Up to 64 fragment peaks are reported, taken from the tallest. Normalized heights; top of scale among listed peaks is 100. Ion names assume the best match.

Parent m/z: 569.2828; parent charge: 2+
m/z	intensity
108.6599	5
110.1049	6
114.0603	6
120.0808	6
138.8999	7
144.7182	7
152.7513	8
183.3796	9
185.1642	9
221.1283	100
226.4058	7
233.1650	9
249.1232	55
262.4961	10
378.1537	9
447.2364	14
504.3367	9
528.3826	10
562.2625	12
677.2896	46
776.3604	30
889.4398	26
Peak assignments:
y3 +WNK: 447.2364
y4 +D: 562.2625
y5 +N(deam): 677.2896
y6 +V: 776.3604
y7 +L: 889.4398
b2 +TF: 249.1232
a2: 221.1283
imm. F: 120.0808
Best hit: TFLVN(deam)DWNK (confidence 99%)
Modified residues: deamidation on N5 | Theoretical neutral mass: 1136.5502 Da | Mass error: +0.7 ppm | Explained intensity: 72% | Organism: Flavobacterium johnsoniae

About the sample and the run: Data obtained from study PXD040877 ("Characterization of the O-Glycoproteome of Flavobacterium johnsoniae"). Sampled organism(s): Flavobacterium johnsoniae UW101. Recorded for this sample: strain: UW101; extract: SDS-PAGE gel bands, trypsin digest. Peptides were generated by digestion with trypsin. The spectra were recorded on Orbitrap Fusion Lumos.